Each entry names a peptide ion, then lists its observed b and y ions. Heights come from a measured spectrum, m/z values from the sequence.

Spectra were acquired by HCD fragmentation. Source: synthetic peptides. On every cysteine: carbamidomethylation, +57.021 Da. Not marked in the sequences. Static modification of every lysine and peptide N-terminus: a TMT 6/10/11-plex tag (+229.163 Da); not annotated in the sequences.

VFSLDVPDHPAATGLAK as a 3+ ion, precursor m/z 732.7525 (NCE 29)
329.239	120 = b1
376.276	220 = y1
447.313	280 = y2
476.307	60 = b2
479.300	330 = y8^2
547.830	150 = y9^2
560.397	100 = y3
563.339	60 = b3
617.418	380 = y4
620.332	390 = b9^2
653.869	190 = y11^2
668.859	80 = b10^2
676.423	70 = b4
703.404	400 = y12^2
704.377	220 = b11^2
718.466	380 = y5
739.896	200 = b12^2
760.917	10 = y13^2
789.503	300 = y6
791.450	969 = b5
817.459	20 = y14^2
818.930	60 = b14^2
860.540	220 = y7
860.975	20 = y15^2
875.472	70 = b15^2
890.518	609 = b6
910.991	50 = b16^2
934.509	50 = y16^2
957.593	999 = y8
1094.652	10 = y9
1102.598	529 = b8
1209.679	20 = y10
1239.657	190 = b9
1306.732	60 = y11

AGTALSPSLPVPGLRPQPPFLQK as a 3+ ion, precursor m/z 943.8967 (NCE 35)
301.207	272 = b1
358.229	159 = b2
376.276	340 = y1
431.273	136 = y5^2
459.276	295 = b3
479.800	159 = y6^2
504.334	182 = y2
530.314	613 = b4
617.418	114 = y3
643.398	636 = b5
670.406	23 = y9^2
726.948	23 = y10^2
730.430	885 = b6
764.487	23 = y4
803.985	386 = y12^2
823.993	272 = b15^2
861.540	91 = y5
902.046	568 = y14^2
914.514	272 = b8
936.549	136 = b17^2
958.592	749 = y6
1002.104	91 = y16^2
1027.599	409 = b9
1050.630	999 = y17^2
1094.146	659 = y18^2
1107.136	68 = b20^2
1124.651	45 = b10
1150.688	318 = y19^2
1163.678	68 = b21^2
1183.704	363 = y8
1186.207	227 = y20^2
1223.720	272 = b11
1227.707	136 = b22^2
1236.731	204 = y21^2
1265.241	250 = y22^2
1377.794	23 = b13
1606.963	159 = y12
1646.979	45 = b15
1803.084	159 = y14
1872.090	23 = b17

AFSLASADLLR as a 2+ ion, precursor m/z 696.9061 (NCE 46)
175.119	999 = y1
288.203	90 = y2
301.207	470 = b1
401.287	579 = y3
448.276	260 = b2
516.314	40 = y4
535.308	509 = b3
587.351	30 = y5
648.392	380 = b4
674.383	40 = y6
719.429	230 = b5
745.420	50 = y7
806.461	130 = b6
858.504	20 = y8
877.498	20 = b7
945.536	60 = y9
992.525	260 = b8
1092.605	40 = y10

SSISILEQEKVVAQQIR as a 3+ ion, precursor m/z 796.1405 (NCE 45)
175.119	589 = y1
288.203	130 = y2
317.202	420 = b1
404.234	799 = b2
416.262	100 = y3
517.318	470 = b3
544.320	80 = y4
585.880	50 = y8^2
604.350	999 = b4
615.357	240 = y5
650.401	20 = y9^2
714.426	220 = y6
717.434	430 = b5
778.952	50 = y11^2
787.464	100 = b10^2
813.494	130 = y7
830.518	210 = b6
836.998	50 = b11^2
886.532	30 = b12^2
959.561	120 = b7
1087.620	60 = b8
1170.752	30 = y8
1216.662	50 = b9

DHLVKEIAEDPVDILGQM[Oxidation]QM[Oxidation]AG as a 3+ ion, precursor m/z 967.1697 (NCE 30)
147.076	18 = y2
294.112	107 = y3
345.197	71 = b1
422.170	54 = y4
526.337	36 = b5^2
569.206	71 = y5
590.858	71 = b6^2
595.340	18 = b3
647.400	107 = b7^2
682.919	71 = b8^2
694.409	18 = b4
747.440	143 = b9^2
754.286	36 = y7
804.953	928 = b10^2
853.480	54 = b11^2
903.014	196 = b12^2
960.528	999 = b13^2
1017.070	518 = b14^2
1073.612	339 = b15^2
1102.122	107 = b16^2
1166.152	107 = b17^2
1239.669	54 = b18^2
1608.900	36 = b10

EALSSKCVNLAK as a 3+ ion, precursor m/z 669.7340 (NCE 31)
359.213	549 = b1
376.276	589 = y1
430.250	320 = b2
447.313	579 = y2
537.832	440 = b6^2
543.334	280 = b3
560.397	290 = y3
617.847	539 = b7^2
630.366	140 = b4
645.902	200 = y7^2
667.381	759 = b8^2
674.440	609 = y4
689.418	260 = y8^2
717.398	60 = b5
724.403	749 = b9^2
732.934	529 = y9^2
773.508	250 = y5
780.945	599 = b10^2
789.476	360 = y10^2
816.463	519 = b11^2
824.995	999 = y11^2
933.539	270 = y6

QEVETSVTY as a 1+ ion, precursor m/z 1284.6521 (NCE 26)
358.229	120 = b1
487.271	290 = b2
586.340	380 = b3
715.382	639 = b4
816.430	500 = b5
903.462	729 = b6
1002.531	999 = b7
1103.578	699 = b8

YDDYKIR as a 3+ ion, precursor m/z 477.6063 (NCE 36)
175.119	470 = y1
288.203	40 = y2
323.234	30 = y3^2
393.234	60 = b1
404.766	999 = y4^2
462.279	420 = y5^2
508.260	340 = b2
519.793	80 = y6^2
572.308	629 = b5^2
623.287	759 = b3
628.850	240 = b6^2
786.351	50 = b4
1038.578	20 = y6

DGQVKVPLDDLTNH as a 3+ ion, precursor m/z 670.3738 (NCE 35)
156.077	999 = y1
270.120	100 = y2
345.197	140 = b1
371.167	30 = y3
484.251	20 = y4
493.805	150 = b5^2
530.277	30 = b3
543.340	340 = b6^2
599.278	10 = y5
629.346	30 = b4
648.408	40 = b8^2
705.922	110 = b9^2
763.435	300 = b10^2
819.977	70 = b11^2
870.501	40 = b12^2
924.442	10 = y8
927.522	70 = b13^2
986.604	10 = b5
1085.672	20 = b6

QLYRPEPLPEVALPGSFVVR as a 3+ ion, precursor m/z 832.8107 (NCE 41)
120.081	210 = F immonium
175.119	729 = y1
274.187	80 = y2
358.229	340 = b1
373.256	50 = y3
381.219	60 = y7^2
395.742	140 = b4^2
444.269	40 = b5^2
471.313	350 = b2
508.790	370 = b6^2
520.324	60 = y4
557.316	160 = b7^2
607.356	130 = y5
613.858	230 = b8^2
634.376	210 = b3
662.385	90 = b9^2
664.378	200 = y6
692.403	10 = y13^2
726.906	999 = b10^2
761.430	989 = y7
776.440	500 = b11^2
790.477	80 = b4
811.959	719 = b12^2
868.501	240 = b13^2
874.515	220 = y8
932.028	20 = y17^2
945.552	340 = y9
1013.560	40 = y18^2
1016.573	90 = b6
1044.620	280 = y10
1062.588	20 = b17^2
1070.102	50 = y19^2
1113.625	20 = b7
1161.657	40 = b19^2
1173.663	90 = y11
1226.709	110 = b8
1270.715	470 = y12
1383.799	30 = y13
1452.805	60 = b10
1480.852	200 = y14
1551.873	40 = b11
1622.910	30 = b12
1706.948	90 = y16